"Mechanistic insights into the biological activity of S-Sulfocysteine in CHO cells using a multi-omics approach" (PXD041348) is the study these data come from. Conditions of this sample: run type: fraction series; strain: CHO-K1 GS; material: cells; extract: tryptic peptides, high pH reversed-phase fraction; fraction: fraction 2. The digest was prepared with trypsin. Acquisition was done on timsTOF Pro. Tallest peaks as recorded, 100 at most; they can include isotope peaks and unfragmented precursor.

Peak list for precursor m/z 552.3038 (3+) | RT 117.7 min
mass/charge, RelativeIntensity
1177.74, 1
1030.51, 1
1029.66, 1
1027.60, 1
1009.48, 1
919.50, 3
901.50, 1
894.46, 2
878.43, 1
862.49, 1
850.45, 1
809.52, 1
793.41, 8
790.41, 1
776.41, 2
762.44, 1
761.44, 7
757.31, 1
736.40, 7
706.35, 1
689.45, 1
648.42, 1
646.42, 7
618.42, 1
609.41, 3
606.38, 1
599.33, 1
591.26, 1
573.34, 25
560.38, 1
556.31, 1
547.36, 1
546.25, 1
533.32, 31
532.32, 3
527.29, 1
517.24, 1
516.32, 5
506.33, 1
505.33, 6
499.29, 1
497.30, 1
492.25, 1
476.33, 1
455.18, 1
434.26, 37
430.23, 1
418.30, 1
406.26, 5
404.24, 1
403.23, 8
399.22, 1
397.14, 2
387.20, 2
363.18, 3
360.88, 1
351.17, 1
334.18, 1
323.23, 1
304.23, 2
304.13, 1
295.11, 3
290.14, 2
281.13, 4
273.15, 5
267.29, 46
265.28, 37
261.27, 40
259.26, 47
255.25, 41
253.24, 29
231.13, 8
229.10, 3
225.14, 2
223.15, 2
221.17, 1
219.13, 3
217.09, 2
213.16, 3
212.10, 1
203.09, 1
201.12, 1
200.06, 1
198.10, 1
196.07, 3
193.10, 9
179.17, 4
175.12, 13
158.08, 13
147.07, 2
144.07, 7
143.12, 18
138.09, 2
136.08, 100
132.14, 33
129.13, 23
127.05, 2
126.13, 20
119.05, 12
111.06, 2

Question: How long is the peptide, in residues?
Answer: Peptide length = 12 residues.

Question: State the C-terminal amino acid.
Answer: R (arginine).

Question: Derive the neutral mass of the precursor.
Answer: Computed: 1653.890 Da. Method: (m/z − 1.00728) × 3.

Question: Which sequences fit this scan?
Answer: (tmtpro)-EVIDTGYGILDR
How sure: high

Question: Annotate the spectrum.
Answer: 126.13 tag reporter | 129.13 tag reporter | 132.14 tag reporter | 136.08 Y immonium | 175.12 y1 | 290.14 y2 | 334.18 int(YGI) | 399.22 int(GILD) | 403.23 y3 | 406.26 a1 | 434.26 b1 | 499.29 y4-NH3 | 505.33 a2 | 506.33 a2 iso1 | 516.32 y4 | 533.32 b2 | 556.31 y5-NH3 | 573.34 y5 | 618.42 a3 | 646.42 b3 | 736.40 y6 | 761.44 b4 | 762.44 b4 iso1 | 776.41 y7-NH3 | 793.41 y7 | 862.49 b5 | 894.46 y8 | 901.50 b6-H2O | 919.50 b6 | 1009.48 y9

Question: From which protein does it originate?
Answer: Protein canopy homolog 3 (Cnpy3, A0A061IPQ3), residues 70 to 81 (other genes whose proteins hold it: 1).

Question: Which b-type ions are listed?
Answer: b1, b2, b3, b4, b5 and b6.